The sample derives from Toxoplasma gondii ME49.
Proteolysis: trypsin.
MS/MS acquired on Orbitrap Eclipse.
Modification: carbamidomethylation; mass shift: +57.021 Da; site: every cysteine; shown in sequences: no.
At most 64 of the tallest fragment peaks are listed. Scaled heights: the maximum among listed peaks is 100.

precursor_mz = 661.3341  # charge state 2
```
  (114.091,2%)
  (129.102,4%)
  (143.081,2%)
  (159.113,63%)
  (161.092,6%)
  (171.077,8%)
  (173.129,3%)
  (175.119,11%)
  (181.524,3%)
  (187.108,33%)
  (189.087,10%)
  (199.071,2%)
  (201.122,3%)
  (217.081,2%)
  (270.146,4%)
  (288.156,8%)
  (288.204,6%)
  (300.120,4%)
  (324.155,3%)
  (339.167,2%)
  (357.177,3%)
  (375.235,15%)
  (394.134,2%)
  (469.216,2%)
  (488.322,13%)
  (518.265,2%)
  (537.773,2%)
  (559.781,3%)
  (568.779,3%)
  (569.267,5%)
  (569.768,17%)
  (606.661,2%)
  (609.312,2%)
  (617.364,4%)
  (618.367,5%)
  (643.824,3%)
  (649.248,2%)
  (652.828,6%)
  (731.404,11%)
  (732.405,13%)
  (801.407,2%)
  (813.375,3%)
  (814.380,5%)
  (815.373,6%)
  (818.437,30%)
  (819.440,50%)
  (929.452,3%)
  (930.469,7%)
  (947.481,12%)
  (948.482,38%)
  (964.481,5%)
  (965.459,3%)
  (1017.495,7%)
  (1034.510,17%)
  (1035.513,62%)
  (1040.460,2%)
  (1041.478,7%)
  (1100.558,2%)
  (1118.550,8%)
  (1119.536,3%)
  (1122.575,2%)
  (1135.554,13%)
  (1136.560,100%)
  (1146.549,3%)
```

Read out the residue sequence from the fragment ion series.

Taking the precursor at m/z 661.3341 with its charge of 2+, we get a neutral mass of 1320.654 Da.

Start at 19.018 (water plus a proton) and follow the y series from the C-terminus:
y1 175.119: +156.101 = R
y2 288.204: +113.085 = L/I
y3 375.235: +87.031 = S
y4 488.322: +113.087 = L/I
y5 617.364: +129.042 = E
y6 731.404: +114.040 = N
y7 818.437: +87.033 = S
y8 947.481: +129.044 = E
y9 1034.510: +87.029 = S
y10 1135.554: +101.044 = T
From the final y ion to the whole peptide (MH+): 186.11 = a gap (could be S + V, in either order)

b series, reading in from the N-terminus, initial value a proton (1.007):
b2 187.108: +186.101 = a gap (could be S + V, in either order)
b3 288.156: +101.048 = T

So far the sequence reads <gap 186.101>TSESNELSLR, with masses in place of the unread parts. I and L are not distinguished.

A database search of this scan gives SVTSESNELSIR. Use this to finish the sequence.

186.101 Da is SV, whose residues add up to 186.100.
The peptide's calculated mass is 1320.652 Da.

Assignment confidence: very high, 99%
Identified fragments: 159.113 [a2+] | 161.092 [int(TS-CO)] | 171.077 [int(TS-H2O)] | 173.129 [int(VT-CO)] | 175.119 [y1+] | 187.108 [b2+] | 189.087 [int(TS)] | 199.071 [int(SE-H2O)] | 201.122 [int(VT)] | 217.081 [int(SE)] | 270.146 [b3-H2O+] | 288.156 [b3+] | 288.204 [y2+] | 357.177 [b4-H2O+] | 375.235 [y3+] | 488.322 [y4+] | 617.364 [y5+] | 652.828 [prec-NH3++] | 731.404 [y6+] | 801.407 [y7-NH3+] | 818.437 [y7+] | 947.481 [y8+] | 1017.495 [y9-NH3+] | 1034.510 [y9+] | 1135.554 [y10+]